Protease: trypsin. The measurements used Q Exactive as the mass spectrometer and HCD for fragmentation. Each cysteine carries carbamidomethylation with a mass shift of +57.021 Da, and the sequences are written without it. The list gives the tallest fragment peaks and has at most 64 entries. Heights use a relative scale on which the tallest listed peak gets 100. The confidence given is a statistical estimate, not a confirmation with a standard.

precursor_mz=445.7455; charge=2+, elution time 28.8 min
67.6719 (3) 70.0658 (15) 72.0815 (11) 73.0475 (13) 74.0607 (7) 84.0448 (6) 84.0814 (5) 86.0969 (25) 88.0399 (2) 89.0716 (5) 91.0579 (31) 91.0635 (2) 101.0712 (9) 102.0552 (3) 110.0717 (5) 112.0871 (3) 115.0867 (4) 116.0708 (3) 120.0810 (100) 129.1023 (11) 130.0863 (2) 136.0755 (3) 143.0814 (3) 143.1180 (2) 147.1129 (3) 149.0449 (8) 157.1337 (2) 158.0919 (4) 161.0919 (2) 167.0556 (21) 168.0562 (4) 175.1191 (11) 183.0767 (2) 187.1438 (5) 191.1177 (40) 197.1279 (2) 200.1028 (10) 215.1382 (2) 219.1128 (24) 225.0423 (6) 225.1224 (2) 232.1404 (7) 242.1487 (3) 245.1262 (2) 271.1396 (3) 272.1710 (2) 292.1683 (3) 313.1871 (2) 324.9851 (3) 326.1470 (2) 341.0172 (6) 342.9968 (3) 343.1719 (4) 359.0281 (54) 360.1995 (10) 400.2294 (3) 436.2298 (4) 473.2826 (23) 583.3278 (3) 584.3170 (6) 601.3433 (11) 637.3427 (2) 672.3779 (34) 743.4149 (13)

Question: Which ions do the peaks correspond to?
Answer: imm L/I = 86.10, imm R-NH3 = 112.09, internal-AA-CO = 115.09, imm F = 120.08, internal-AA = 143.08, y1-NH3 = 158.09, y1 = 175.12, a2 = 191.12, internal-AAG = 200.10, b2 = 219.11, y2 = 232.14, internal-LAAG = 313.19, y6-NH3 = 584.32, y6 = 601.34, y7 = 672.38, y8 = 743.41

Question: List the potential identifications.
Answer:
1) FAANLAAGR 0.98

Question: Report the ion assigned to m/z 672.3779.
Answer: Ion y7 is the peak at m/z 672.3779: the last 7 residues (ANLAAGR), charge 1+.

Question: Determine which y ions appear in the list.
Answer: y1, y2, y6, y7 and y8.